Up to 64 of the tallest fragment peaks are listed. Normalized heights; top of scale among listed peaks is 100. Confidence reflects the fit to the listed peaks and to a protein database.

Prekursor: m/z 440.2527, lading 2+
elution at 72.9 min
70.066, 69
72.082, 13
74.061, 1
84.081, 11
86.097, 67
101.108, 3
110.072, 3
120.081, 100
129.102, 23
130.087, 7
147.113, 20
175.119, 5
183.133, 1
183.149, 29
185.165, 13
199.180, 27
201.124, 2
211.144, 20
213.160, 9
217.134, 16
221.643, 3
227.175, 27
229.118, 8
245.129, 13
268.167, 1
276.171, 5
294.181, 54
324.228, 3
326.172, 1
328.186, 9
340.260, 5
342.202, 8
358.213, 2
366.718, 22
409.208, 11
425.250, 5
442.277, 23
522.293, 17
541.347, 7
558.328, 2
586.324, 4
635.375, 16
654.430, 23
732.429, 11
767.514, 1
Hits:
#1 FPIIDFK | 99%
PTMs: none; Calculated monoisotopic mass: 878.4902 Da; Matched intensity: 75%; Bond coverage: 6 of 6; Source protein: Lipid/polyisoprenoid-binding YceI-like domain-containing protein (MXAN_7382, Q1CVT4); Taxon: Myxococcus xanthus; Neutral mass: 878.491 Da
Fragment annotation:
70.066, 69 "imm. P"
72.082, 13 "?"
74.061, 1 "?"
84.081, 11 "imm. K-NH3"
86.097, 67 "imm. L/I"
101.108, 3 "imm. K"
110.072, 3 "?"
120.081, 100 "imm. F"
129.102, 23 "y1-H2O"
130.087, 7 "y1-NH3"
147.113, 20 "y1"
175.119, 5 "?"
183.133, 1 "?"
183.149, 29 "int PI-CO"
185.165, 13 "?"
199.180, 27 "?"
201.124, 2 "int ID-CO"
211.144, 20 "int PI"
213.160, 9 "?"
217.134, 16 "a2"
221.643, 3 "?"
227.175, 27 "?"
229.118, 8 "int ID"
245.129, 13 "b2"
268.167, 1 "?"
276.171, 5 "y2-H2O"
294.181, 54 "y2"
324.228, 3 "int PII"
326.172, 1 "?"
328.186, 9 "?"
340.260, 5 "?"
342.202, 8 "int IID"
358.213, 2 "b3"
366.718, 22 "y6(2+)"
409.208, 11 "y3"
425.250, 5 "?"
442.277, 23 "?"
522.293, 17 "y4"
541.347, 7 "?"
558.328, 2 "a5"
586.324, 4 "b5"
635.375, 16 "y5"
654.430, 23 "?"
732.429, 11 "y6"
767.514, 1 "?"
Likely interfering peptide: LLLVPGLR (2+, m/z 440.80): y1 at 175.12 | b2 at 227.18 | b3 at 340.26 | y4 at 442.28 | y5 at 541.35 | y6 at 654.43 | y7 at 767.51

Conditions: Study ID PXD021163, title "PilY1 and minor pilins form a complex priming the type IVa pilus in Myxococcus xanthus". The sample is from Myxococcus xanthus DK 1622. Protease: trypsin. The data come from Q Exactive.